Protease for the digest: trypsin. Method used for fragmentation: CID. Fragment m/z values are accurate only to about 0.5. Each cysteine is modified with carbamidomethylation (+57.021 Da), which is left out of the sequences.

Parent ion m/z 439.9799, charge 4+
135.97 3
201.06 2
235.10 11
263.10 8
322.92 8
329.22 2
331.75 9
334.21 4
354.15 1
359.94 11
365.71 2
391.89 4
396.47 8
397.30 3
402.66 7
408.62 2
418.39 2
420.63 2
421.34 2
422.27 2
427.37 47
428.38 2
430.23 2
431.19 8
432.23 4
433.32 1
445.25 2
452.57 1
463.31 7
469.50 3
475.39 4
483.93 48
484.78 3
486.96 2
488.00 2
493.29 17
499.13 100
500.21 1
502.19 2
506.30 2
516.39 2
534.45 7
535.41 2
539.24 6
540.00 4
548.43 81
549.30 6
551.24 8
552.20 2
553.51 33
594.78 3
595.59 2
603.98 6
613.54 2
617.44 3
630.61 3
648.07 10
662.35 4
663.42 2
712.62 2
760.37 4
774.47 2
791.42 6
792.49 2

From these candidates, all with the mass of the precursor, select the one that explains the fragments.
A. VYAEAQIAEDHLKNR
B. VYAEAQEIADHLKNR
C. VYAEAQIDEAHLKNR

B.

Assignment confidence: very strong
Peak labels:
- 235.10: a2
- 263.10: b2
- 322.92: y8+++ or b6-H2O++
- 331.75: b6++
- 334.21: b3
- 359.94: y9-H2O+++
- 427.37: y7++
- 463.31: b4
- 483.93: y8++
- 499.13: y13+++
- 534.45: b5
- 535.41: b5 13C
- 548.43: y9++
- 553.51: y14+++
- 648.07: y11++
- 662.35: b6
- 663.42: b6 13C
- 712.62: y12++
- 791.42: b7
- 792.49: b7 13C